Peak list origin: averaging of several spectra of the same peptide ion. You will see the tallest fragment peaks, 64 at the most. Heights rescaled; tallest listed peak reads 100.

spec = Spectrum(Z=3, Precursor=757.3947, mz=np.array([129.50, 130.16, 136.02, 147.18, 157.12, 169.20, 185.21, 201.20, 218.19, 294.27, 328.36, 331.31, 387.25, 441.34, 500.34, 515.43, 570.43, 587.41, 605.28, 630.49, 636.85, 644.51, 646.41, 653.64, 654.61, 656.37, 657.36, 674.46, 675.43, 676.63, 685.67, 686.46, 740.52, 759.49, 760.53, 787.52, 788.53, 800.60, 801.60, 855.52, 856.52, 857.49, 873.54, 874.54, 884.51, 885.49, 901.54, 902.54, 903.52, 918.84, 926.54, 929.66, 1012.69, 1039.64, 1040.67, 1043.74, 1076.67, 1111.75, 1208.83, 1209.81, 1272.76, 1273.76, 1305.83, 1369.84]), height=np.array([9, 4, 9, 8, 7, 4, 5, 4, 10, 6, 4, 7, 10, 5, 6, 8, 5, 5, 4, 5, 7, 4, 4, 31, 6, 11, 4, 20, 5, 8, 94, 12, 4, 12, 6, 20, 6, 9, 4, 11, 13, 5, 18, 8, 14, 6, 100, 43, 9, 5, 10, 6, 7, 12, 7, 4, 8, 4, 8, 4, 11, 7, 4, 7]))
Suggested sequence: RDDLSSLNPPVM[+15.9949]EGLDALLAK
Reliability: 99%
Other candidates: none in contention
PTMs: oxidation on M12
Cleavages seen: 15 of 20
Order taken from the database: R1-D3, P10-V11, G14-L15, A17-L18
Matched peaks: 130.16 -> y1-NH3; 147.18 -> y1; 201.20 -> y2-NH3; 218.19 -> y2; 294.27 -> b5++; 331.31 -> y3; 387.25 -> b3; 500.34 -> b4; 515.43 -> y5; 570.43 -> b5-NH3; 587.41 -> b5; 630.49 -> y6; 636.85 -> y12++; 646.41 -> a6; 656.37 -> b6-H2O; 674.46 -> b6; 675.43 -> b6 isotope; 676.63 -> y13-H2O++; 685.67 -> y13++; 759.49 -> a7; 787.52 -> b7; 788.53 -> b7 isotope; 800.60 -> y8; 801.60 -> y8 isotope; 873.54 -> a8; 884.51 -> b8-NH3; 885.49 -> b8-NH3 isotope; 901.54 -> b8; 902.54 -> b8 isotope; 929.66 -> y9; 1076.67 -> y10; 1272.76 -> y12; 1273.76 -> y12 isotope; 1369.84 -> y13

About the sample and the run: Source species: Zea mays. MS/MS fragmentation: HCD. Fragment masses are of low resolution, good to about 0.5 m/z.